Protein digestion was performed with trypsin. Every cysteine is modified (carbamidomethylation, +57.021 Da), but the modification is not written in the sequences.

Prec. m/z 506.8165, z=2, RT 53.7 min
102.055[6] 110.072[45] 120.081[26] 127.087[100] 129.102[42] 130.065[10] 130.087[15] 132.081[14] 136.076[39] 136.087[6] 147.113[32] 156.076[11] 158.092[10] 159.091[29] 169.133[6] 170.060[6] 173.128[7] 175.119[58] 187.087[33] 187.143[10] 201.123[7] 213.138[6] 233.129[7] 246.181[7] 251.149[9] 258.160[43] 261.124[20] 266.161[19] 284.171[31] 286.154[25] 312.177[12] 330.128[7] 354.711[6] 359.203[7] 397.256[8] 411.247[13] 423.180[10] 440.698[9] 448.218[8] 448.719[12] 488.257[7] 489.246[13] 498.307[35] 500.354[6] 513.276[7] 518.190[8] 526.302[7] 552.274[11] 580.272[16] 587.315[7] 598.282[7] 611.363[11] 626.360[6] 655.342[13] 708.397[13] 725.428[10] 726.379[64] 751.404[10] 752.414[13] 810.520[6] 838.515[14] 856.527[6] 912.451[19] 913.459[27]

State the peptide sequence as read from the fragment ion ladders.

Precursor neutral mass is 1011.618 Da (m/z 506.8165, charge state 2+).

Series: y; read from: C-terminus; start: water plus a proton (19.018):
y1 175.119: +156.101 = R
y? 500.354: +325.235 = an unresolved gap
y? 856.527: +356.173 = an unresolved gap
Last y ion to MH+: 156.10 = R

b ions read from the N-terminal end; the starting point is a proton (1.007):
b? 513.276: +512.269 = an unresolved gap
b? 626.360: +113.084 = L/I
b? 725.428: +99.068 = V
b? 838.515: +113.087 = L/I
From the final b ion to the full peptide (MH+, water subtracted): 156.10 = R

Combined: R{356.173}LVLR. These steps give only the mass of each gap. L = Leu or Ile.

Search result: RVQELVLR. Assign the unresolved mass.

- VQE: calculated 356.170, observed 356.173
The peptide's calculated mass is 1011.619 Da.

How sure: 98%
Ion assignments:
  175.119 y1+
  500.354 y4+
  856.527 y7+
  513.276 b4+
  626.360 b5+
  725.428 b6+
  838.515 b7+
  158.092 y1-NH3+
  708.397 b6-NH3+
  411.247 b7-NH3++
  810.520 a7+
  498.307 prec-NH3++
  102.055 Imm-E